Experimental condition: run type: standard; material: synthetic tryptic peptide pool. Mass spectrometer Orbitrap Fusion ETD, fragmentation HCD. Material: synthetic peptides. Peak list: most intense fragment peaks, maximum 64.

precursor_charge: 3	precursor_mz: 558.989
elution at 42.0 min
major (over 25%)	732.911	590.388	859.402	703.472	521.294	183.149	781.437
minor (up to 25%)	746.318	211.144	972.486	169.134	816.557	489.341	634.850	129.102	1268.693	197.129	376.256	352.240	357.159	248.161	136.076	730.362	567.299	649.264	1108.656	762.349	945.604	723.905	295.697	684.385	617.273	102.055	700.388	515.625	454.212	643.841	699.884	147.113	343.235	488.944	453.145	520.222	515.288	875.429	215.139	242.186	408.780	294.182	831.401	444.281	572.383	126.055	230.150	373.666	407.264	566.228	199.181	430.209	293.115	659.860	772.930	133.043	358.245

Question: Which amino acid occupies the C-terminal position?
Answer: Lysine [K].

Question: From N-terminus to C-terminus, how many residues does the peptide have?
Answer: Residues: 14.

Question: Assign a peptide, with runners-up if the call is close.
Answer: LPPVC(+57.02)YEIITLKTK
Assignment confidence: very strong
Close rivals: -

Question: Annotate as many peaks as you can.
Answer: Imm-E = 102.055, y1-H2O = 129.102, Imm-C(cam) = 133.043, Imm-Y = 136.076, y1 = 147.113, int PV-CO = 169.134, a2 = 183.149, int PV = 197.129, b2 = 211.144, int IT = 215.139, y2-H2O = 230.150, int LK = 242.186, y2 = 248.161, int YE = 293.115, int PPV = 294.182, y5²⁺ = 295.697, y6-H2O²⁺ = 343.235, y6²⁺ = 352.240, int PVC(+57.02) = 357.159, y3-H2O = 358.245, y3 = 376.256, b4 = 407.264, y7²⁺ = 408.780, int TLKT = 444.281, int C(+57.02)YE = 453.145, int PPVC(+57.02) = 454.212, y12³⁺ = 488.944, y4 = 489.341, int PVC(+57.02)Y = 520.222, y13³⁺ = 521.294, int C(+57.02)YEI = 566.228, b5 = 567.299, y5 = 590.388, int PPVC(+57.02)Y = 617.273, y10²⁺ = 634.850, int PVC(+57.02)YE = 649.264, y11²⁺ = 684.385, y6 = 703.472, y12-H2O²⁺ = 723.905, b6 = 730.362, y12²⁺ = 732.911, int PPVC(+57.02)YE = 746.318, int PVC(+57.02)YEI = 762.349, y13-NH3²⁺ = 772.930, y13²⁺ = 781.437, y7 = 816.557, a7 = 831.401, b7 = 859.402, y8 = 945.604, b8 = 972.486, y9 = 1108.656, y10 = 1268.693